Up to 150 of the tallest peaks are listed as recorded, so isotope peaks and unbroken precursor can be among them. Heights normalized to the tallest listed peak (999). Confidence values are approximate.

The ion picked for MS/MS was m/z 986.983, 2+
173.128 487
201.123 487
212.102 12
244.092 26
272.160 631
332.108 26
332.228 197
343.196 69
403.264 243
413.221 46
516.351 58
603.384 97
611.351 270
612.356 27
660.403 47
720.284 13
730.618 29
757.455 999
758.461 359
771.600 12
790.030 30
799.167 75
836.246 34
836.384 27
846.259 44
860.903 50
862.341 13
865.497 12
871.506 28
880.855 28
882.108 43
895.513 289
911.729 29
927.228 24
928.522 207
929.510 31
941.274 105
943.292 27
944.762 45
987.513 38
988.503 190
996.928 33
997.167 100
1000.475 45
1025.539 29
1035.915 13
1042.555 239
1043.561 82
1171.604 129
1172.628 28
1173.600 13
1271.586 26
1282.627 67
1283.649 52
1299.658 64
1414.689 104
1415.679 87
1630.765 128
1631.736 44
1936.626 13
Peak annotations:
mz,ion
332.23,y3 +GKK
403.26,y4 +A
516.35,y5 +L
603.38,y6 +S
660.40,y7 +G
757.46,y8 +P
871.51,y9 +N
928.52,y10 +G
1042.56,y11 +N
1171.60,y12 +E
1299.66,y13 +Q
1414.69,y14 +D
1630.77,y16 +SE
201.12,b2 +SL
272.16,b3 +A
343.20,b4 +A
1025.54,y11-NH3
1282.63,y13-NH3
173.13,a2
212.10,int(NP)
244.09,int(DQ)
332.11,int(SED)
758.46,y8 isotope
1043.56,y11 isotope
Best hit: SLAASEDQENGNPGSLAGKK (0.99)
Calculated mass: 1971.9498 Da
Bond coverage: 15 of 19
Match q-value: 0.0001
Neutral mass: 1971.951 Da

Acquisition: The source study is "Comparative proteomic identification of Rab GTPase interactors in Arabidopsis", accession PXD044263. Organism: Arabidopsis thaliana. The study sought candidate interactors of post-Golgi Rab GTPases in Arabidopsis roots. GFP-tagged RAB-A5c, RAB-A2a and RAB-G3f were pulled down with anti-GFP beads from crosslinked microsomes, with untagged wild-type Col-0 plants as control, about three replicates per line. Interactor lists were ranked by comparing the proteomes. The proteins had been digested by trypsin. Analysis was carried out on Q Exactive.